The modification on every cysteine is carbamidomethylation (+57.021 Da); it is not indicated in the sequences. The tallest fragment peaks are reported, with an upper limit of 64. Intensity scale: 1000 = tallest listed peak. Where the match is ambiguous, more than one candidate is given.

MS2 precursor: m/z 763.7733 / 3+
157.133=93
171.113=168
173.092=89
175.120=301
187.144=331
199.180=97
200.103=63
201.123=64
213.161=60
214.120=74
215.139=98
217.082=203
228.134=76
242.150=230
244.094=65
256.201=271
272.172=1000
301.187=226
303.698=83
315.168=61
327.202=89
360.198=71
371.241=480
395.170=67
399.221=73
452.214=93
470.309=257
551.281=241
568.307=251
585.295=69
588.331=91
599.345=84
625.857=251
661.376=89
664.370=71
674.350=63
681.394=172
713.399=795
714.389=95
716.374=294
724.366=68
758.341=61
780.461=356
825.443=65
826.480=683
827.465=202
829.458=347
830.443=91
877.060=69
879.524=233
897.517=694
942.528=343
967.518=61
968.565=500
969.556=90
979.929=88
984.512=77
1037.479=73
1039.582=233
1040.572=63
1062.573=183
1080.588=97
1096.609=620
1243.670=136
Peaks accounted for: 171.113 int LG, 175.120 y1+, 200.103 int GAA, 201.123 int SL, 213.161 int VL, 214.120 a3+, 228.134 int LN, 242.150 int LGA, 244.094 int NE, 272.172 y2+, 315.168 int GGSL, 327.202 int LNV, 371.241 y3+, 452.214 b5-NH3+, 470.309 y4+, 551.281 b6-NH3+, 568.307 b6+, 599.345 y5+, 664.370 b7-NH3+, 681.394 b7+, 713.399 y6+, 780.461 b8+, 826.480 y7+, 879.524 b9+, 897.517 y8+, 968.565 y9+, 1039.582 y10+, 1062.573 b12-H2O+, 1080.588 b12+, 1096.609 y11+
Candidate sequences:
* SGPLNVLVVGGSLGAAALNEVVPR	confident
Theoretical neutral mass: 2288.2852 Da
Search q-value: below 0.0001
Precursor neutral mass: 2288.298 Da

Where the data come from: The specimen is from Burkholderia sp. H5.7(2011). Experimental condition: strain: SRS-46; genome: SAMN08567954; material: cells; treatment: untreated (no uranium); dose: 0 µM uranium; time: 1 day; medium: 4 M medium with 0.04% yeast extract. Peptides were generated by digestion with trypsin. Acquired on Q Exactive.